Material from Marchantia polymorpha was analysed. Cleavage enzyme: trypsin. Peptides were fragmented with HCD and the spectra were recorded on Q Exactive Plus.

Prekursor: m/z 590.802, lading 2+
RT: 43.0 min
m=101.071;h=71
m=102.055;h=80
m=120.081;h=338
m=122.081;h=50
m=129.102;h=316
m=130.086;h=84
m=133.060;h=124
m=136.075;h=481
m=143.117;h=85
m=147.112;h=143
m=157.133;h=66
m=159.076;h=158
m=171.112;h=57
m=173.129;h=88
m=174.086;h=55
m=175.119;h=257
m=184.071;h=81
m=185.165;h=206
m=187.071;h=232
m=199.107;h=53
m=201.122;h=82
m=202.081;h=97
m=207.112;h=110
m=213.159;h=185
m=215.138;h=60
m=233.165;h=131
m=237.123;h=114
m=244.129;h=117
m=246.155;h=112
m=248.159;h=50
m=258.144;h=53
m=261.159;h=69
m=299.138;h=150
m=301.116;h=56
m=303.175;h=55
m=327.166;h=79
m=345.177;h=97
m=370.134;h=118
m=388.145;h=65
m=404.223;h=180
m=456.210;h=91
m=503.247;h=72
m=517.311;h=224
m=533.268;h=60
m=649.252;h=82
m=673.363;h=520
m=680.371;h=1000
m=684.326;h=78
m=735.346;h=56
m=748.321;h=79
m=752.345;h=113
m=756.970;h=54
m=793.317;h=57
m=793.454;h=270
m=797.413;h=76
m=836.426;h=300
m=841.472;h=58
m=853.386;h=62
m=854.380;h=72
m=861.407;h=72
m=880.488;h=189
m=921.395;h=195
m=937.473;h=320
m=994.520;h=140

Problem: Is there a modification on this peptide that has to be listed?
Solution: The answer is no.

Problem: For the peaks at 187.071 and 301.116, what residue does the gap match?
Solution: The separation is 114.045, consistent with asparagine (N) at residue mass 114.043.

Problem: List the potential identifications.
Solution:
  GENSIYLTQR (prob. 0.99)

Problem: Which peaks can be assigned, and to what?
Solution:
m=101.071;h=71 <immonium Q>
m=102.055;h=80 <immonium E>
m=120.081;h=338 <?>
m=122.081;h=50 <?>
m=129.102;h=316 <?>
m=130.086;h=84 <?>
m=133.060;h=124 <?>
m=136.075;h=481 <immonium Y>
m=143.117;h=85 <?>
m=147.112;h=143 <?>
m=157.133;h=66 <?>
m=159.076;h=158 <a2>
m=171.112;h=57 <?>
m=173.129;h=88 <?>
m=174.086;h=55 <?>
m=175.119;h=257 <y1>
m=184.071;h=81 <?>
m=185.165;h=206 <?>
m=187.071;h=232 <b2>
m=199.107;h=53 <?>
m=201.122;h=82 <?>
m=202.081;h=97 <?>
m=207.112;h=110 <?>
m=213.159;h=185 <?>
m=215.138;h=60 <?>
m=233.165;h=131 <?>
m=237.123;h=114 <?>
m=244.129;h=117 <?>
m=246.155;h=112 <?>
m=248.159;h=50 <?>
m=258.144;h=53 <?>
m=261.159;h=69 <?>
m=299.138;h=150 <?>
m=301.116;h=56 <b3>
m=303.175;h=55 <y2>
m=327.166;h=79 <?>
m=345.177;h=97 <?>
m=370.134;h=118 <b4-H2O>
m=388.145;h=65 <b4>
m=404.223;h=180 <y3>
m=456.210;h=91 <?>
m=503.247;h=72 <?>
m=517.311;h=224 <y4>
m=533.268;h=60 <?>
m=649.252;h=82 <?>
m=673.363;h=520 <?>
m=680.371;h=1000 <y5>
m=684.326;h=78 <?>
m=735.346;h=56 <?>
m=748.321;h=79 <?>
m=752.345;h=113 <?>
m=756.970;h=54 <?>
m=793.317;h=57 <?>
m=793.454;h=270 <y6>
m=797.413;h=76 <?>
m=836.426;h=300 <?>
m=841.472;h=58 <?>
m=853.386;h=62 <?>
m=854.380;h=72 <?>
m=861.407;h=72 <?>
m=880.488;h=189 <y7>
m=921.395;h=195 <?>
m=937.473;h=320 <?>
m=994.520;h=140 <y8>

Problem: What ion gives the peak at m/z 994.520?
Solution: Ion: y8. m/z: 994.520. Corresponds to the last 8 residues (NSIYLTQR), charge 1+.

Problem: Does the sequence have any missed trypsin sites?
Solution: None were missed.